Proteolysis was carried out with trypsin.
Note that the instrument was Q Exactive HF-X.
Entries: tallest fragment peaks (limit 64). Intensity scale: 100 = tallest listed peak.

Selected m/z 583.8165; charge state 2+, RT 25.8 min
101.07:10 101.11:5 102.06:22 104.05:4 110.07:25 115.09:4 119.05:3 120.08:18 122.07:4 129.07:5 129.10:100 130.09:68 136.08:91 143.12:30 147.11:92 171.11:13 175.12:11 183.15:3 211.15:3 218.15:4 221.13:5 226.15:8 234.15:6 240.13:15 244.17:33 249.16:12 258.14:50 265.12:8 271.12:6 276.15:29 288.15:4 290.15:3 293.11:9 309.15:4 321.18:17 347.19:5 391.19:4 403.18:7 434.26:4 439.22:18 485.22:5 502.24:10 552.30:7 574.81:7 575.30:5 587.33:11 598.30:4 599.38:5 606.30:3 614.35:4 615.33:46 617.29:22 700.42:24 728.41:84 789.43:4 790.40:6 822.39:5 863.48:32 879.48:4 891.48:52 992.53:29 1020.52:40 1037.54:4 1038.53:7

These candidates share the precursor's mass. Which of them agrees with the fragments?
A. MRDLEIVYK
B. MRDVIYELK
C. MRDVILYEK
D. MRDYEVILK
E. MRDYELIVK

C; MRDVILYEK.

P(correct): 99%
Annotated peaks:
m/z 101.11: immonium K
m/z 102.06: immonium E
m/z 104.05: immonium M
m/z 129.10: y1-H2O
m/z 130.09: y1-NH3
m/z 136.08: immonium Y
m/z 147.11: y1
m/z 258.14: y2-H2O
m/z 265.12: YE-CO internal
m/z 271.12: b2-NH3
m/z 276.15: y2
m/z 288.15: b2
m/z 293.11: YE internal
m/z 403.18: b3
m/z 439.22: y3
m/z 485.22: b4-NH3
m/z 502.24: b4
m/z 552.30: y4
m/z 574.81: precursor-H2O^2+
m/z 575.30: precursor-NH3^2+
m/z 587.33: a5
m/z 598.30: b5-NH3
m/z 615.33: b5
m/z 700.42: a6
m/z 728.41: b6
m/z 863.48: a7
m/z 879.48: y7
m/z 891.48: b7
m/z 992.53: a8
m/z 1020.52: b8